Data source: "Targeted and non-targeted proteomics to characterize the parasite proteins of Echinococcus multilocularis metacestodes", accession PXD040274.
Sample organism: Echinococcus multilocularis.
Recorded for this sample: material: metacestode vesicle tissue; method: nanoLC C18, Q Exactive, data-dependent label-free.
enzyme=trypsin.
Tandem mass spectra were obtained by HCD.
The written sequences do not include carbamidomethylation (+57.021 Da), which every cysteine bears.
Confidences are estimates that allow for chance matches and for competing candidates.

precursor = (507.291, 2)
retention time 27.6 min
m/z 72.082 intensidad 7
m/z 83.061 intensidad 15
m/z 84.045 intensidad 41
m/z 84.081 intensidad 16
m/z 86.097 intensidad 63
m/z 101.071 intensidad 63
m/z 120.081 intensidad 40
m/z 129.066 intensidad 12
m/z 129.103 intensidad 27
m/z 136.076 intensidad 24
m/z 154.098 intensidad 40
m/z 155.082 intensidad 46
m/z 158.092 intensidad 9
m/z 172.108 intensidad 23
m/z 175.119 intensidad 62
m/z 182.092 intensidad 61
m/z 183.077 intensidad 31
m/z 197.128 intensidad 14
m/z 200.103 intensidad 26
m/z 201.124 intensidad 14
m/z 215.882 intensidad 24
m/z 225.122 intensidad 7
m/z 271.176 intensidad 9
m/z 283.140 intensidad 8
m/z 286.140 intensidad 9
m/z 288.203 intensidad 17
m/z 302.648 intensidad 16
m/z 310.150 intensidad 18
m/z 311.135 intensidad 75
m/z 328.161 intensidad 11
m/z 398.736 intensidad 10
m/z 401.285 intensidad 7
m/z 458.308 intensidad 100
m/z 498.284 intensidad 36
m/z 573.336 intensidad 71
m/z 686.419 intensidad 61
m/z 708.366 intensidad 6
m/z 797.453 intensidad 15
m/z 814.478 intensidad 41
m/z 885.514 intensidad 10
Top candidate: QAQLDGLIR (confidence 0.99)
Intensity explained: 74%; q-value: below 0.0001; Protein match: Expressed conserved protein (EmuJ_000573000, A0A068Y567); Position in protein: 2886-2894; Precursor neutral mass: 1012.567 Da
Labelled peaks:
84.045 Q-NH3 immonium
86.097 L/I immonium
101.071 a1
158.092 y1-NH3
172.108 a2
175.119 y1
182.092 b2-H2O
183.077 b2-NH3
200.103 b2
271.176 y2-NH3
286.140 internal LDG
288.203 y2
310.150 b3-H2O
311.135 b3-NH3
328.161 b3
398.736 y7-H2O^2
401.285 y3
458.308 y4
498.284 precursor-H2O^2
573.336 y5
686.419 y6
708.366 b7-H2O
797.453 y7-NH3
814.478 y7
885.514 y8